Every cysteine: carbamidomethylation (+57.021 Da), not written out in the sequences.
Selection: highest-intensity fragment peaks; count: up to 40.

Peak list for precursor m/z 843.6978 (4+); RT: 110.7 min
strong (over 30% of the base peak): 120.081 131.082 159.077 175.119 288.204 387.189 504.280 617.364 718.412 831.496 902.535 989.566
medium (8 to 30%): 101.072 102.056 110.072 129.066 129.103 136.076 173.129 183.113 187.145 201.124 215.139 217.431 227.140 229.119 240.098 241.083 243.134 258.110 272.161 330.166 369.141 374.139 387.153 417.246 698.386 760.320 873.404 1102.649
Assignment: SALDPM[Oxidation]ELK[GG]GEGLVLSLEEQLSALTLSELR
Confidence: secure
PTMs: oxidation on M6 and a diglycine remnant of ubiquitin on K9
Mass error: +2.4 ppm
Explained intensity: 86%
Cleavages seen: 15 of 29
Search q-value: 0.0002
Organism: Homo sapiens
Residues whose order the peaks leave open: S1-A2, P5-E7, K9-Q20
Fragment matches: 718.412 y6 | 989.566 y9 | 504.280 y4 | 831.496 y7 | 159.077 b2 | 617.364 y5 | 902.535 y8 | 288.204 y2 | 175.119 y1 | 387.189 b4 | 131.082 a2 | 201.124 int LS | 173.129 int LS-CO | 417.246 y3 | 272.161 b3 | 101.072 imm Q | 1102.649 y10 | 240.098 int EQ-H2O | 102.056 imm E | 215.139 int LT | 258.110 int EQ | 243.134 int EL | 873.404 b8 | 330.166 int SLE | 760.320 b7 | 369.141 int EEQ-H2O | 229.119 int LD | 387.153 int EEQ | 187.145 int LT-CO | 374.139 int PM[Oxidation]E | 183.113 int LS-H2O

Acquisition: The analysed material came from Homo sapiens. Lysis in SDC buffer, reduction/alkylation, trypsin/LysC digestion; basic reversed-phase fractionation into 96 fractions concatenated into pools; K-ε-GG antibody diGly enrichment; nanoLC (50 cm C18) on Q Exactive HF-X, DDA Top12 HCD for library. Conditions of this sample: strain: U2OS; material: cells; treatment: MG132 (proteasome inhibitor); dose: 10 µM; time: 4 h; medium: DMEM with 10% fetal bovine serum; extract: diGly (K-ε-GG) antibody enrichment; fraction: pool P1. Enzyme used for proteolysis: trypsin. Fragmentation by HCD.